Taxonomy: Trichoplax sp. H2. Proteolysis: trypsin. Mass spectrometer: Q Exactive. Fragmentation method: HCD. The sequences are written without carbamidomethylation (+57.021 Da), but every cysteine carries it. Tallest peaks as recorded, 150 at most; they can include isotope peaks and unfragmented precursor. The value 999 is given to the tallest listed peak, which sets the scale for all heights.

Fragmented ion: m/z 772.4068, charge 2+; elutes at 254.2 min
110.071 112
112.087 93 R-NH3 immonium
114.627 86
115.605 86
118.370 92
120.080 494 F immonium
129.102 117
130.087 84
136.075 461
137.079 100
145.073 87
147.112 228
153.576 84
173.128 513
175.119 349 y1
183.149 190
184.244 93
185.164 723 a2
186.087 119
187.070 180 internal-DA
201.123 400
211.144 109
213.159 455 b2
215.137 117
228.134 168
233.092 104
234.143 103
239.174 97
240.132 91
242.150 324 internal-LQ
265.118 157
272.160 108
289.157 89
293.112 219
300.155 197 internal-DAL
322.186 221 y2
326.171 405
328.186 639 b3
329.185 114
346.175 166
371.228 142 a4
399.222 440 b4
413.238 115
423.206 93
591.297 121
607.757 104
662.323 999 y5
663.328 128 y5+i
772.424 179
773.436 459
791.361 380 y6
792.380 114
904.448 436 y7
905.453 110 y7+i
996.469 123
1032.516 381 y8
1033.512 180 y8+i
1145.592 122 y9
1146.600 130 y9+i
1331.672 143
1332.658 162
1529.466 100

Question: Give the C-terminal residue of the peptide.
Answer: Arginine, R.

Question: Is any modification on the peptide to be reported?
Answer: No, none.

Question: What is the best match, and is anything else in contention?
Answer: LVDALQLEPNEFR (confidence 99%)

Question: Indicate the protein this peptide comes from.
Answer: Myosin motor domain-containing protein (TRIADDRAFT_20764, B3RQ46, Trichoplax adhaerens), residues 720 to 732.

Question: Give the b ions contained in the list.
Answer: b2, b3 and b4.

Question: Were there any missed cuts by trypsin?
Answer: Count: 0.